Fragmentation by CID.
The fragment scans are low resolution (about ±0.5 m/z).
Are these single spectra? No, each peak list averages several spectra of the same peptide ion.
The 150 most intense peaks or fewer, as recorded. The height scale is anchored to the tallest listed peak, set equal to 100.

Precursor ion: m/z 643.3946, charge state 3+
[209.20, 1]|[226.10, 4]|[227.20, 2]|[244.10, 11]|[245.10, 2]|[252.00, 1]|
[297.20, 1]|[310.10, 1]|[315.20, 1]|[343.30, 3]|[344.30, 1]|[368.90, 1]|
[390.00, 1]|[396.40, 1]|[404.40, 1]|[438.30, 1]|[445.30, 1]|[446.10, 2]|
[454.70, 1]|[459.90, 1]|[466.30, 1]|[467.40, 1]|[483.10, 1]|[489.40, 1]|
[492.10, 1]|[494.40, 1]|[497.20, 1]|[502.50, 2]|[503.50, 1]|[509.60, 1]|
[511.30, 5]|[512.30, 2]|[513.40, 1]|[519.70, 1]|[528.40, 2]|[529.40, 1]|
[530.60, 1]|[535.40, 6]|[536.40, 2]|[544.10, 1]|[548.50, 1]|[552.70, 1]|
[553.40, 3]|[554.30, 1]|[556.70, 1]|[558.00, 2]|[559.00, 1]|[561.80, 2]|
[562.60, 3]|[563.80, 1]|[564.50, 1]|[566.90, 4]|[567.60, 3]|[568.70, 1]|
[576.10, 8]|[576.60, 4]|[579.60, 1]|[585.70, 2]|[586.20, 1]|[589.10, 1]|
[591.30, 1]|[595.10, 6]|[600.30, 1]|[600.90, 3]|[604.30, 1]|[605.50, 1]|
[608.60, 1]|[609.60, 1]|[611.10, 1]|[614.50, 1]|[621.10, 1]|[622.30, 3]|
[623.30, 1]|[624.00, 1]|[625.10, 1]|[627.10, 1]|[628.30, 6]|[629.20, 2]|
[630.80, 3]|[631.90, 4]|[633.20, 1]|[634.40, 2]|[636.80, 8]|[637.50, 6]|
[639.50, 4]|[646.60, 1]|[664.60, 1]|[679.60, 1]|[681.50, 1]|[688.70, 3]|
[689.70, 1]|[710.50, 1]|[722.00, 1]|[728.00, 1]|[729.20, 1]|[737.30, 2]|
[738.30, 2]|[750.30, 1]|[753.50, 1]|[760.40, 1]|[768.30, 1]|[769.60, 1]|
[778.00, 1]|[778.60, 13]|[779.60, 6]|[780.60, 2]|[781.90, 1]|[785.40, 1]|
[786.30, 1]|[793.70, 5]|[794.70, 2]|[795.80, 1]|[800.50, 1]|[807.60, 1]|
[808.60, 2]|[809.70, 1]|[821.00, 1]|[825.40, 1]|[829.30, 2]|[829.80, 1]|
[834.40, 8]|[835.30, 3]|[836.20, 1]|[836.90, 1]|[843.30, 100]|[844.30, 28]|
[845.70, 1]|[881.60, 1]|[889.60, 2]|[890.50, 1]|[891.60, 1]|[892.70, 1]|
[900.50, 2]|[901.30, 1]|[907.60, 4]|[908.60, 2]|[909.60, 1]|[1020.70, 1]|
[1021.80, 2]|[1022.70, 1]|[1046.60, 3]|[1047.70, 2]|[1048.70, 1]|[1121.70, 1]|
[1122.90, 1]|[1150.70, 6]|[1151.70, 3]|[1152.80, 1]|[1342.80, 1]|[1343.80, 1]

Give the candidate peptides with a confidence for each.
SRVPAKPATLEPKPIVPK, probability 0.99

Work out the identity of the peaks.
553.40 y5 | 778.60 y7 | 907.60 y8 | 639.50 b6 | 908.60 b9 | 1150.70 b11 | 576.10 b11 2+ | 688.70 b13 2+ | 535.40 y5-H2O | 566.90 b11-H2O 2+ | 244.10 b2 or y2 | 843.30 y16 2+ or b16 2+ | 536.40 y5-H2O isotope | 554.30 y5 isotope | 779.60 y7 isotope | 909.60 b9 isotope | 1151.70 b11 isotope